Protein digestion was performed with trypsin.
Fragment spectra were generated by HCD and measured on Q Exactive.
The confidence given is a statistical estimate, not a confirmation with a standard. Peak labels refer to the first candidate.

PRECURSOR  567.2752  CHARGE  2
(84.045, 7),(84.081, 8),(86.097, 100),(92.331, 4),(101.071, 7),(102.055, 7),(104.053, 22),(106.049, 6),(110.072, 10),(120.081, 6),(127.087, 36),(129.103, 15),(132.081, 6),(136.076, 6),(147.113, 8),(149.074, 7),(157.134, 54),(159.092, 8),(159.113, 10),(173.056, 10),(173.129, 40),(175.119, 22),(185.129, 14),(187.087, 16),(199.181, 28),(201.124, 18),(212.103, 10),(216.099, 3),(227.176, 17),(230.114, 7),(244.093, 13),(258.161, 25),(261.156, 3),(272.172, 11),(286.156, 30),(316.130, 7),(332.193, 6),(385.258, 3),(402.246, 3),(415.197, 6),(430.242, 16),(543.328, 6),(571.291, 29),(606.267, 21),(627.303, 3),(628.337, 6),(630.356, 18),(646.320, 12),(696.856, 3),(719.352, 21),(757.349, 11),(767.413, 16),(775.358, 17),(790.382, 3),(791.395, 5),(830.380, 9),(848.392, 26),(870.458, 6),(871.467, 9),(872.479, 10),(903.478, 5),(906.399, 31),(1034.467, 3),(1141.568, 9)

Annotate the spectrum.
y1 +K (147.113) | y2 +N (261.156) | y3 +A (332.193) | y6 +GGC[Carbamidomethyl] (606.267) | y7 +L (719.352) | y8 +E (848.392) | y9 +W (1034.467) | b2 +VW (286.156) | b3 +E (415.197) | y1-H2O (129.103) | y8-H2O (830.380) | a2 (258.161) | imm E-H2O (84.045) | imm K-NH3 (84.081) | imm L/I (86.097) | imm E (102.055) | imm W (159.092)

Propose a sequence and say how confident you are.
VWELGGC[Carbamidomethyl]ANK (confident, 99%)

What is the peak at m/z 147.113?
m/z 147.113: y1, the last residue (K), charge 1+.

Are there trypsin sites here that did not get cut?
There are none.

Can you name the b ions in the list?
b2 and b3.

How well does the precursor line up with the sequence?
Calculation gives m/z 567.2740, hence an error of +2.0 ppm.